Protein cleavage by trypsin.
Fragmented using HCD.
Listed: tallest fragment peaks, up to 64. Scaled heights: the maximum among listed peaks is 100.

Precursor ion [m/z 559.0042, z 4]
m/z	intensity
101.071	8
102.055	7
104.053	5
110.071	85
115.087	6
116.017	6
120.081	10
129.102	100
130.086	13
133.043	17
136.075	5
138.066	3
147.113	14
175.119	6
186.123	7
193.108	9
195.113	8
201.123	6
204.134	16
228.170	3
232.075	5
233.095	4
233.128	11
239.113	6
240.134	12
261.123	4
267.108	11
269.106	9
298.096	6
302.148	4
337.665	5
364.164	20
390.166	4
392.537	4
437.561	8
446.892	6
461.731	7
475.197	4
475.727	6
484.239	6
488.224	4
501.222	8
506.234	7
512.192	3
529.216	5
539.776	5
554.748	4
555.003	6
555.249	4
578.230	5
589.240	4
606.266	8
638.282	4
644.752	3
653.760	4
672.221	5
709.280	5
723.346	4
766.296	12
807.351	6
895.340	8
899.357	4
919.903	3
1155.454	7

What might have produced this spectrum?
  HEKPQAC[Carbamidomethyl]VKPYEC[Carbamidomethyl]NQC[Carbamidomethyl]GK | very high

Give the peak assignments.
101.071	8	imm(Q)
102.055	7	imm(E)
104.053	5	none
110.071	85	imm(H)
115.087	6	none
116.017	6	none
120.081	10	none
129.102	100	y1-H2O
130.086	13	y1-NH3
133.043	17	imm(C(cam))
136.075	5	imm(Y)
138.066	3	none
147.113	14	y1
175.119	6	none
186.123	7	y2-H2O
193.108	9	none
195.113	8	none
201.123	6	none
204.134	16	y2
228.170	3	VK internal
232.075	5	AC[Carbamidomethyl] internal
233.095	4	none
233.128	11	PY-CO internal
239.113	6	a2
240.134	12	none
261.123	4	PY internal
267.108	11	b2
269.106	9	none
298.096	6	none
302.148	4	b5-NH3^2
337.665	5	b6-NH3^2
364.164	20	y3
390.166	4	PYE internal
392.537	4	b10^3
437.561	8	none
446.892	6	b11^3
461.731	7	none
475.197	4	y4-NH3
475.727	6	b8^2
484.239	6	none
488.224	4	none
501.222	8	none
506.234	7	none
512.192	3	none
529.216	5	none
539.776	5	b9^2
554.748	4	precursor-NH3^4
555.003	6	precursor-NH3^4 isotope
555.249	4	precursor-NH3^4 2nd isotope
578.230	5	y9^2
589.240	4	y5-NH3
606.266	8	y5
638.282	4	none
644.752	3	none
653.760	4	none
672.221	5	none
709.280	5	none
723.346	4	none
766.296	12	y6
807.351	6	y13^2
895.340	8	y7
899.357	4	none
919.903	3	y15^2
1155.454	7	y9

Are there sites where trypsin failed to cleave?
None present.

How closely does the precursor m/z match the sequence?
The m/z should be 559.0041 in theory, so the error is +0.1 ppm.